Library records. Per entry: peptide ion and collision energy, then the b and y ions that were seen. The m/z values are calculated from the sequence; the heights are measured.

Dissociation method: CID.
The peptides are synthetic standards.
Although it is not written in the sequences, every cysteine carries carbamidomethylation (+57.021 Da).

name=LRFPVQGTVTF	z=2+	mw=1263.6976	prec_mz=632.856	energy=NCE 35
      Mass  Intensity annotation
--------------------------------
   550.317        999    b10(2+)
   998.578        671         b9
   267.134        361         y2
   741.441        279         b6
   499.793        231     b9(2+)
   613.382        210         b5
   995.520        177         y9
   899.510        109         b8
   652.330        106         y6
   270.192        103         b2
   524.271         87         y5
   417.261         76         b3
   848.451         57         y8
   450.259         53     b8(2+)
  1099.626         46        b10
   798.462         31         b7
   366.202         26         y3
   467.250         19         y4
   371.224         11     b6(2+)
   514.314         10         b4
   576.314          8    y10(2+)
   751.398          7         y7
   399.735          2     b7(2+)
   307.195          1     b5(2+)
  1151.621          1        y10
END

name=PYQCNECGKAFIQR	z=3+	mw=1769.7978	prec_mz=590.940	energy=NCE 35
      Mass  Intensity annotation
--------------------------------
   755.848        999    y12(2+)
   837.380        805    y13(2+)
   691.819        543    y11(2+)
   563.330        209         y4
   634.367        208         y5
   490.261        144     y8(2+)
   261.123        129         b2
   554.782        113     y9(2+)
   611.803        107    y10(2+)
   389.182        101         b3
   819.484         63         y7
   416.262         60         y3
   792.298         53         b6
   569.226         49     b9(2+)
   549.213         34         b4
   762.462         33         y6
   303.178         33         y2
   410.245         32     y7(2+)
   604.745         28    b10(2+)
   663.255         25         b5
   952.329         20         b7
   678.279         19    b11(2+)
  1009.350         18         b8
   979.514         16         y8
   175.119         15         y1
  1137.445         14         b9
   381.735         14     y6(2+)
  1222.600         11        y10
  1208.482          8        b10
   317.687          6     y5(2+)
   282.169          6     y4(2+)
   798.850          5    b13(2+)
  1382.630          4        y11
  1108.557          4         y9
END

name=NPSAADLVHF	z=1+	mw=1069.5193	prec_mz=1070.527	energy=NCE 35
      Mass  Intensity annotation
--------------------------------
   905.448        999         b9
   859.431        859         y8
   768.389        856         b8
   669.320        390         b7
   772.399        263         y7
   956.484        215         y9
   556.236        145         b6
   515.298        144         y4
   701.362        107         y6
   630.325        102         y5
   402.214         46         y3
   303.145         42         y2
   441.209         28         b5
   370.172         12         b4
   299.135          3         b3
END

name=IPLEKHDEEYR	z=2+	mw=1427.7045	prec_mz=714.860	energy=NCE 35
      Mass  Intensity annotation
--------------------------------
   658.318        999    y10(2+)
   848.353        649         y6
   338.182        255         y2
  1091.537        240         b9
   976.448        238         y7
   596.267        225         y4
   581.366        195         b5
  1105.491        170         y8
   609.791        164     y9(2+)
   833.452        119         b7
  1218.575        115         y9
   453.271        114         b4
   467.225         69         y3
   553.249         62     y8(2+)
   962.494         52         b8
   488.728         38     y7(2+)
  1254.600         32        b10
   211.144         27         b2
   324.228         17         b3
  1315.628         13        y10
   627.804         11    b10(2+)
   356.151          4     y5(2+)
   711.294          3         y5
   481.751          2     b8(2+)
   546.272          2     b9(2+)
   417.229          1     b7(2+)
   291.186          1     b5(2+)
END

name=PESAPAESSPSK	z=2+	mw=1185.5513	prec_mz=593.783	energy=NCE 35
      Mass  Intensity annotation
--------------------------------
   802.394        999         y8
   960.463        853        y10
   227.103        230         b2
   385.172        177         b4
   873.431        144         y9
   331.198        115         y3
   314.135        106         b3
   505.262        105         y5
  1089.506         85        y11
   856.368         66         b9
   634.304         48         y6
   418.230         46         y4
   682.304         41         b7
   705.341         36         y7
   401.701         31     y8(2+)
   769.336         22         b8
   553.262         19         b6
   482.225         11         b5
   545.257         10    y11(2+)
   437.219         10     y9(2+)
   234.145          9         y2
  1040.453          9        b11
   953.421          4        b10
   480.735          3    y10(2+)
   353.174          2     y7(2+)
   317.656          1     y6(2+)
END

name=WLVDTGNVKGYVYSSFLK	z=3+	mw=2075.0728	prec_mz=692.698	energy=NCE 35
      Mass  Intensity annotation
--------------------------------
   888.962        999    y16(2+)
   839.428        265    y15(2+)
   781.914        107    y14(2+)
   300.171         86         b2
   744.393         56         y6
   731.390         46    y13(2+)
   843.461         28         y7
  1063.546         27         y9
   596.324         25    y10(2+)
   399.239         22         b3
   581.329         20         y5
   702.880         10    y12(2+)
   965.491          9    b17(2+)
   514.266          9         b4
   645.858          8    y11(2+)
   615.314          8         b5
   617.317          8    b11(2+)
  1006.524          7         y8
   672.335          7         b6
   666.851          7    b12(2+)
   494.297          6         y4
   885.446          6         b8
   422.234          6     y7(2+)
   372.700          5     y6(2+)
   786.378          3         b7
   532.277          3     y9(2+)
  1191.641          3        y10
   748.383          3    b13(2+)
   503.766          3     y8(2+)
   908.949          2    b16(2+)
  1013.541          2         b9
   835.415          2    b15(2+)
   407.265          2         y3
   507.274          2     b9(2+)
   260.197          1         y2
  1233.626          1        b11
  1070.563          1        b10
  1332.695          1        b12
   291.168          1     y5(2+)
  1290.709          1        y11
  1669.822          1        b15
  1404.752          1        y12
END

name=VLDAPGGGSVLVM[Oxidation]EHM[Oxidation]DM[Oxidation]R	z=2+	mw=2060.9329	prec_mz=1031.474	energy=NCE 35
      Mass  Intensity annotation
--------------------------------
   867.884        999    y16(2+)
   832.365        716    y15(2+)
   981.940        219    y18(2+)
   997.354        218         y7
   925.398        204    y17(2+)
  1740.793        181        b17
  1096.422        174         y8
   850.318        146         y6
   721.276        136         y5
   853.441        133        b10
   966.525        128        b11
  1209.506        103         y9
  1478.731        101        b15
   322.154         98         y2
   437.181         84         y3
   584.217         76         y4
  1341.672         75        b14
   813.387         68    b16(2+)
  1065.594         66        b12
   944.418         64    b18(2+)
   783.839         60    y14(2+)
   667.341         59         b8
  1308.574         55        y10
  1212.629         53        b13
  1663.724         52        y15
   755.328         39    y13(2+)
  1509.649         39        y13
  1395.607         37        y11
   553.298         36         b6
   610.320         35         b7
   605.257         35     y9(2+)
   399.224         32         b4
  1887.828         32        b18
   698.307         27    y11(2+)
  1625.766         26        b16
  1452.628         26        y12
   754.373         24         b9
   328.187         19         b3
   496.277         18         b5
  1566.671         16        y14
  1849.788          4        y17
END

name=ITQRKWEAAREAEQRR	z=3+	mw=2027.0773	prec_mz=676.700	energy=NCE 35
      Mass  Intensity annotation
--------------------------------
   927.490        999    b15(2+)
   785.410        397    b13(2+)
   907.480        212    y14(2+)
   942.516        140         b7
   849.440        101    b14(2+)
   543.792         94     y9(2+)
   659.358         82         y5
   620.849         72    b10(2+)
   627.394         58         b5
   459.279         51         y3
   765.400         47    y12(2+)
   685.370         37    b11(2+)
   944.502         28         y7
   499.299         26         b4
   720.889         17    b12(2+)
   788.401         17         y6
   813.473         13         b6
   701.353         12    y11(2+)
   608.313         11    y10(2+)
   588.321          8         y4
   330.183          7     y5(2+)
   542.799          7     b9(2+)
  1013.553          6         b8
   230.143          6     y3(2+)
   508.273          5     y8(2+)
  1240.691          5        b10
  1697.872          4        b14
  1084.590          4         b9
   407.240          4     b6(2+)
   507.280          3     b8(2+)
   331.220          3         y2
   843.451          3    y13(2+)
   472.755          3     y7(2+)
  1569.813          3        b13
   394.704          2     y6(2+)
  1015.539          2         y8
   250.153          1     b4(2+)
   343.198          1         b3
  1369.734          1        b11
  1086.576          1         y9
   215.139          1         b2
   314.200          1     b5(2+)
  1529.793          1        y12
END

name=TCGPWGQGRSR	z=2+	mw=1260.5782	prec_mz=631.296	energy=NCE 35
      Mass  Intensity annotation
--------------------------------
   603.332        999         y5
   500.725        390     b9(2+)
   500.757        390     y9(2+)
   580.773        249    y10(2+)
   262.086        204         b2
   262.151        204         y2
  1000.442        150         b9
  1000.507        150         y9
  1087.474        149        b10
   472.246        138     y8(2+)
   475.274        130         y4
   660.354        114         y6
   330.680         51     y6(2+)
   844.341         49         b8
   319.107         47         b3
   659.261         41         b6
   943.486         39         y8
   787.319         36         b7
   423.720         26     y7(2+)
   846.433         26         y7
   416.160         21         b4
   418.252         20         y3
   302.170          9     y5(2+)
END

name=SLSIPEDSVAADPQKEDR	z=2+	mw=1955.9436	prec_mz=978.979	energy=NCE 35
      Mass  Intensity annotation
--------------------------------
   772.395        999         y6
   778.863        864    y14(2+)
  1556.719        387        y14
  1215.596        224        y11
  1029.496        202         y9
   878.921        137    y16(2+)
   887.422        132         y7
  1185.563        124        b12
   958.459        115         y8
  1128.564         56        y10
  1330.623         49        y12
  1782.839         45        b17
   769.888         42    b15(2+)
   935.463         41    y17(2+)
   608.302         33    y11(2+)
   665.815         28    y12(2+)
  1538.770         28        b15
   547.283         25         y4
  1667.812         23        b16
   419.188         20         y3
   742.362         19         b7
  1459.666         18        y13
   401.239         16         b4
   290.146         14         y2
   928.462         13         b9
   288.155         12         b3
   730.337         11    y13(2+)
   999.499         11        b10
   834.410         10    b16(2+)
   829.394          9         b8
  1070.536          8        b11
   627.335          7         b6
   675.342          7         y5
  1410.675          7        b14
   498.292          6         b5
  1756.835          4        y16
  1669.803          4        y15
   515.252          2     y9(2+)
END

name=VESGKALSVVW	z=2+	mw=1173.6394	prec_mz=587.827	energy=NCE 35
      Mass  Intensity annotation
--------------------------------
   970.557        999        b10
   871.488        578         b9
   685.388        513         b7
   304.166        430         y2
   205.097        418         y1
   946.536        336         y9
   485.782        260    b10(2+)
   490.266        258         y4
   229.118        130         b2
   436.248        114     b9(2+)
   772.420         60         b8
   572.304         39         b6
   501.267         33         b5
   859.504         28         y8
   251.137         26     b5(2+)
   403.234         25         y3
   316.150         25         b3
   674.387         23         y6
   538.293         17    y10(2+)
   603.350         10         y5
   802.482         10         y7
   373.172          7         b4
   343.198          6     b7(2+)
  1075.578          6        y10
   430.255          3     y8(2+)
END

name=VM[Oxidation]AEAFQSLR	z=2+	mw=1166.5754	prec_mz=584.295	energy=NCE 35
      Mass  Intensity annotation
--------------------------------
   921.479        999         y8
   721.399        276         y6
   850.442        236         y7
   650.362        228         y5
   534.761        183     y9(2+)
   247.111        152         b2
   375.235        131         y3
   503.294        122         y4
   447.191         97         b4
   318.148         89         b3
   518.228         79         b5
   793.355         66         b7
   665.296         55         b6
   993.471         32         b9
   288.203         27         y2
   175.119         17         y1
   880.387         15         b8
  1068.514          8         y9
   461.243          3     y8(2+)
   361.203          1     y6(2+)
END

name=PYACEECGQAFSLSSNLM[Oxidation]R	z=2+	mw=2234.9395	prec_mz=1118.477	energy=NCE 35
      Mass  Intensity annotation
--------------------------------
   923.461        999         y8
  1141.567        884        y10
  1070.530        821         y9
  1095.387        742         b9
  1400.525        726        b12
   723.345        715         y6
  1313.493        645        b11
  1326.647        483        y12
   836.429        461         y7
  1486.678        425        y13
  1166.424        374        b10
  1615.720        328        y14
   621.234        312         b5
   910.307        303         b7
  1513.609        269        b13
   636.313        234         y5
   750.276        207         b6
   967.328        202         b8
  1069.951        193    y18(2+)
   988.419        169    y17(2+)
  1744.763        154        y15
   952.900        149    y16(2+)
  1600.641        126        b14
   492.191        122         b4
  1904.794        118        y16
  1269.626         91        y11
  1801.716         86        b16
   549.281         82         y4
   872.885         80    y15(2+)
   808.364         74    y14(2+)
  1687.673         70        b15
   635.316         70    y11(2+)
  1914.800         48        b17
   571.287         39    y10(2+)
   435.238         37         y3
  1975.831         34        y17
   535.769         24     y9(2+)
END

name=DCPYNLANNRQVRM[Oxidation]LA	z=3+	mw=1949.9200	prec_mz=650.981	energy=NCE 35
      Mass  Intensity annotation
--------------------------------
   838.438        999    y14(2+)
   559.298         72     y9(2+)
   276.065         63         b2
   594.817         43    y10(2+)
   708.380         37    y12(2+)
   789.912         27    y13(2+)
   536.181         11         b4
   605.344         10         y5
   874.901          8    b14(2+)
   609.770          7    b10(2+)
   763.308          7         b6
   506.276          5         y4
   502.277          5     y8(2+)
   931.443          5    b15(2+)
   834.345          4         b7
   445.255          3     y7(2+)
   723.333          3    b12(2+)
   733.403          3         y6
   801.384          2    b13(2+)
   373.118          2         b3
   948.388          2         b8
   367.205          2     y6(2+)
   889.504          1         y7
  1003.547          1         y8
   350.174          1         y3
   303.176          1     y5(2+)
   203.139          1         y2
  1117.589          1         y9
  1062.431          1         b9
   918.454          1    y15(2+)
  1188.627          1        y10
  1346.591          1        b11
   651.359          1    y11(2+)
  1301.711          1        y11
END